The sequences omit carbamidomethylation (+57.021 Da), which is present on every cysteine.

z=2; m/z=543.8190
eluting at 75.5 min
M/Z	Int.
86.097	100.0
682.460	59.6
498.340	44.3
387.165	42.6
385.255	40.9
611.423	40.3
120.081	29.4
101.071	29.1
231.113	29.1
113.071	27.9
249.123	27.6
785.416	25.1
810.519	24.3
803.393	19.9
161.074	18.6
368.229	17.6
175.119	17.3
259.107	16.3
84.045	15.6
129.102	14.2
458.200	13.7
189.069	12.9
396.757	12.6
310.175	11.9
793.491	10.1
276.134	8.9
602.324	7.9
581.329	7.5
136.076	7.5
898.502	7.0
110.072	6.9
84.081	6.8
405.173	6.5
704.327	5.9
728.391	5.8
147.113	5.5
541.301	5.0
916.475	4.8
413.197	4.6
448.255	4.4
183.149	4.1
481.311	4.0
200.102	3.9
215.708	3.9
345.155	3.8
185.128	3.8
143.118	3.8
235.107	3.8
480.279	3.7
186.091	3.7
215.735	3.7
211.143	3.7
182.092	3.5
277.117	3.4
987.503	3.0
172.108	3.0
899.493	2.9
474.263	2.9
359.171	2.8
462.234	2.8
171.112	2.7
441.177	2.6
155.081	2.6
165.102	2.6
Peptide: EFQAILPIR
Reliability: 99%
Molecular formula: C51H83N13O13
Theoretical neutral mass: 1085.6233 Da
Precursor error: +0.1 ppm
Explained intensity: 65%
Cleavages seen: 6 of 8
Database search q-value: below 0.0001
Residues whose order the peaks leave open: E1-F2, P7-I8
Fragment matches: {"y1 +R": 175.119, "y3 +PI": 385.255, "y4 +L": 498.340, "y5 +I": 611.423, "y6 +A": 682.460, "y7 +Q": 810.519, "b2 +EF": 277.117, "b3 +Q": 405.173, "y3-NH3": 368.229, "y4-NH3": 481.311, "y7-NH3": 793.491, "b2-H2O": 259.107, "b3-H2O": 387.165, "b4-H2O": 458.200, "a2": 249.123, "QA-CO internal": 172.108, "LP-CO internal": 183.149, "AI internal": 185.128, "QA internal": 200.102, "LP internal": 211.143, "FQ internal": 276.134, "imm(E-H2O)": 84.045, "imm(L/I)": 86.097, "imm(Q)": 101.071, "imm(F)": 120.081}

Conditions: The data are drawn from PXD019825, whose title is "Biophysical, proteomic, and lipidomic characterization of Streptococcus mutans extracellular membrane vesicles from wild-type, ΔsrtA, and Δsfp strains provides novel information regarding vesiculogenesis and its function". The sample was sourced from Streptococcus mutans serotype C. Sample conditions: material: cytoplasmic membrane; medium: Terleckyj defined medium; genotype: sfp deletion. The digest was prepared with trypsin. The peptides were measured on Q Exactive HF.